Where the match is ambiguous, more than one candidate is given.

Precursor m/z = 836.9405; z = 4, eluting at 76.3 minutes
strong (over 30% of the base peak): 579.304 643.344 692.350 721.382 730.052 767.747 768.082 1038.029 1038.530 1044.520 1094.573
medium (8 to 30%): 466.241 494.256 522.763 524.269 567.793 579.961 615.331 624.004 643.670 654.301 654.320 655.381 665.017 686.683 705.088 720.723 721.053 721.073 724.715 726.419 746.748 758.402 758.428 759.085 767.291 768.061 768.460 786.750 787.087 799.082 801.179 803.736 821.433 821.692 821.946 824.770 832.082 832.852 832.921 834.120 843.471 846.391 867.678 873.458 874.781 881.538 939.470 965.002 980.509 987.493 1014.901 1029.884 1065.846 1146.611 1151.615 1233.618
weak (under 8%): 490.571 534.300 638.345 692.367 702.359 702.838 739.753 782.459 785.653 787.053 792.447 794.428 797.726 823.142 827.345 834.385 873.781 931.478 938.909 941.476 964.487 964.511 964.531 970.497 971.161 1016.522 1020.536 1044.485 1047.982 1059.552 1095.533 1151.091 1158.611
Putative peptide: VADKIQLISNM(diox)LDKVNEMIIGGGM(ox)AFTFLK 0.20 / VADKIQLISNMLDKVNEM(diox)IIGGGM(ox)AFTFLK 0.15
Neutral mass: 3343.733 Da
Ions assigned for the first candidate: y_9++ at 494.256, y_10++ at 522.763, y_11++ at 579.304, b_6-NH3 at 638.345, b_6 at 655.381, b_18+++ at 692.350, y_13-H2O++ at 692.367, y_6 at 726.419, b_19+++ at 730.052, b_20+++ at 767.747, b_20+++ isotope at 768.082, b_7 at 768.460, b_21+++ at 786.750, b_21+++ isotope at 787.087, b_23+++ at 824.770, y_7 at 873.458, b_24+++ at 873.781, b_8 at 881.538, y_9 at 987.493, y_27+++ at 1020.536, b_18++ at 1038.029, b_18++ isotope at 1038.530, y_10 at 1044.520, b_19++ at 1094.573

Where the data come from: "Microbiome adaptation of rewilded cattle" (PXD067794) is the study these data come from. organism=Bos taurus. Recorded for this sample: material: feces; setting: rewilded free-ranging herd, forest and coastal foraging; extract: microbial cell protein, in-gel tryptic digest. Proteins were cut into peptides with trypsin. The data come from timsTOF Pro.